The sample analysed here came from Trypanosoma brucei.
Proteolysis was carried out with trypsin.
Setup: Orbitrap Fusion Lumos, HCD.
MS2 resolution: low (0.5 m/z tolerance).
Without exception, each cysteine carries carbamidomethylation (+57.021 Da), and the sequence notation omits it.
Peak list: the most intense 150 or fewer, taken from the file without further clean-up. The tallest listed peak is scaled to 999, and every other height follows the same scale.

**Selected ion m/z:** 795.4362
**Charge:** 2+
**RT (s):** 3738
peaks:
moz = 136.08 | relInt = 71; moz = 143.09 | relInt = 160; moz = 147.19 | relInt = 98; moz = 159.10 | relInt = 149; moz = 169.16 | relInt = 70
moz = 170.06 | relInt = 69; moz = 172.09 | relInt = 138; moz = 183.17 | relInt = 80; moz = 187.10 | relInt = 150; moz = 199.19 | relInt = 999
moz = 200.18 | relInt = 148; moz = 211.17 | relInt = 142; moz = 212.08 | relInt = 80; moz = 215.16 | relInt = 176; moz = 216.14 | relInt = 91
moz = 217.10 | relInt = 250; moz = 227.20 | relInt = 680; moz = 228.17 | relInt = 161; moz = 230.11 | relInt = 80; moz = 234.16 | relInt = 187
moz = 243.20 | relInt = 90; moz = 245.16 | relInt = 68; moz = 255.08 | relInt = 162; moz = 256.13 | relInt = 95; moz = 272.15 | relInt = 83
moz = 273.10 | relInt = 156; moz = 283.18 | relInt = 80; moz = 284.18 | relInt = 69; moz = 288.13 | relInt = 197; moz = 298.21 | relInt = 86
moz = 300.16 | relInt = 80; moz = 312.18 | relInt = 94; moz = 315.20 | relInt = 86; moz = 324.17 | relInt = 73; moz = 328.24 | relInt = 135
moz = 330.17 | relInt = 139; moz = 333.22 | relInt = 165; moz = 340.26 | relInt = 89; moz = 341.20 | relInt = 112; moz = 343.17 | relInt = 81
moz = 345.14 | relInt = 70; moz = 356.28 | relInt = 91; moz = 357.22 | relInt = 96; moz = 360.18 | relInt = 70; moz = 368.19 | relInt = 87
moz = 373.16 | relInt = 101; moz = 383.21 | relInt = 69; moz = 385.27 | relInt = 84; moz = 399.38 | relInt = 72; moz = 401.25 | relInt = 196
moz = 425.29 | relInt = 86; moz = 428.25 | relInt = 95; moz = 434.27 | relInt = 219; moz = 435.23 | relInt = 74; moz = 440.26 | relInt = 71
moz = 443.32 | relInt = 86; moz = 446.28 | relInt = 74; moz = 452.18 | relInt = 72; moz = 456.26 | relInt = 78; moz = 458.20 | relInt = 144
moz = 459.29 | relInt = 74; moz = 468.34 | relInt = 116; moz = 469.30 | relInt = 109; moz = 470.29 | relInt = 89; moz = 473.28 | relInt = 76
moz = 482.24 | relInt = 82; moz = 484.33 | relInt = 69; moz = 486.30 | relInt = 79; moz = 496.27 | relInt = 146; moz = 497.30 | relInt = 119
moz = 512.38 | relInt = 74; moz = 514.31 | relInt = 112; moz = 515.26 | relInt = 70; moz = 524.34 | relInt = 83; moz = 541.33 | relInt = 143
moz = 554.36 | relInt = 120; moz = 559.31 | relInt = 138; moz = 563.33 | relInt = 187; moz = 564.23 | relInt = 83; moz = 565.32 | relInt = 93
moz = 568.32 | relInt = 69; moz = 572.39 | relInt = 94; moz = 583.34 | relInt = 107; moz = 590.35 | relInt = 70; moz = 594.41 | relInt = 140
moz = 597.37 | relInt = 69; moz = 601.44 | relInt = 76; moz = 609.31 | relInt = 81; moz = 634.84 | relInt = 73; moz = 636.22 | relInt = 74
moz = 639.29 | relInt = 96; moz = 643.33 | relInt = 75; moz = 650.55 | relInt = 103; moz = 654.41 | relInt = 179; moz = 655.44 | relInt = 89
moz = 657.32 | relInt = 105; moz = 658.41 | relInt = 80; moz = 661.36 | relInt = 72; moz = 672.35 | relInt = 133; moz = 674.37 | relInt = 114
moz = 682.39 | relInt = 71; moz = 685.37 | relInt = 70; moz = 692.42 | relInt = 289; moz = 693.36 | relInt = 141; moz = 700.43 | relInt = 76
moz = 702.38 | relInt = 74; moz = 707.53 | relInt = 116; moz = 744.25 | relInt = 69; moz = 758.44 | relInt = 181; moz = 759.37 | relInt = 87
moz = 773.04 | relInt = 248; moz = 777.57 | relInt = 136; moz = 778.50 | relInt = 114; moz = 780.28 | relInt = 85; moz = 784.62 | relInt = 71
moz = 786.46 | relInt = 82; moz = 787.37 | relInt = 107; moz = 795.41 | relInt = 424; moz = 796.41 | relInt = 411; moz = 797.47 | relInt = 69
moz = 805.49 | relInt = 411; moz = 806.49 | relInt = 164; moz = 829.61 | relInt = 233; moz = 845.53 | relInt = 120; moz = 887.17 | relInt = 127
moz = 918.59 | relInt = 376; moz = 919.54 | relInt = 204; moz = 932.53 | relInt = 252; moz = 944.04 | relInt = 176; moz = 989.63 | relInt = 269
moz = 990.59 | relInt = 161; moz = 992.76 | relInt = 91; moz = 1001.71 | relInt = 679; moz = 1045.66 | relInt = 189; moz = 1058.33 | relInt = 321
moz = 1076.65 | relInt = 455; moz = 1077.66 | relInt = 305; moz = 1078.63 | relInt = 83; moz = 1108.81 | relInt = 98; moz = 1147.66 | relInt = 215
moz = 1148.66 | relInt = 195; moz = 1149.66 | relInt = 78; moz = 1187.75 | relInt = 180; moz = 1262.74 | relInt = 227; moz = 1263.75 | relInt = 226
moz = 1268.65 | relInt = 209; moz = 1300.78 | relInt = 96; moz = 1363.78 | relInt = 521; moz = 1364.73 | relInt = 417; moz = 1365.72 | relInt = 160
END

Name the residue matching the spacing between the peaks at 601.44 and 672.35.
The gap comes to 70.91. The residue that fits is alanine (A), residue mass 71.04.

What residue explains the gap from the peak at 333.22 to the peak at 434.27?
With a residue mass of 101.05, threonine (T) matches the gap of 101.05.

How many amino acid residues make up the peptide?
It contains 15 residues.

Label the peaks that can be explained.
199.19 [a2+]; 227.20 [b2+]; 1363.78 [y13+]; 1076.65 [y10+]; 1364.73 [y13+ isotope]; 805.49 [y7+]; 918.59 [y8+]; 1077.66 [y10+ isotope]; 692.42 [y6+]; 989.63 [y9+]; 1262.74 [y12+]; 1263.75 [y12+ isotope]; 434.27 [y4+]; 1147.66 [y11+]; 919.54 [y8+ isotope]; 1148.66 [y11+ isotope]; 234.16 [y2+]; 563.33 [y5+]; 654.41 [b7-H2O+]; 333.22 [y3+]; 806.49 [y7+ isotope]; 990.59 [y9+ isotope]; 496.27 [b5-H2O+]; 693.36 [y6+ isotope]; 328.24 [b3+]; 672.35 [b7+]; 674.37 [y6-H2O+]; 514.31 [b5+]; 583.34 [b6-H2O+]; 147.19 [y1+]; 655.44 [b7-H2O+ isotope]; 425.29 [b4-H2O+]; 443.32 [b4+]; 564.23 [y5+ isotope]; 786.46 [precursor-H2O++]; 601.44 [b6+]; 435.23 [y4+ isotope]; 682.39 [y13++]

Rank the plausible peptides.
LLTDASALLEETVSK (confident)

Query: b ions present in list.
b2, b3, b4, b5, b6 and b7.

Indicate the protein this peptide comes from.
Uncharacterized protein (Tb11.01.6710, Q381S8), residues 301 to 315.

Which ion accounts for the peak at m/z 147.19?
At m/z 147.19 the ion is y1+, which denotes the last residue (K), charge 1+.

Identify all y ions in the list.
y1, y2, y3, y4, y5, y6, y7, y8, y9, y10, y11, y12 and y13.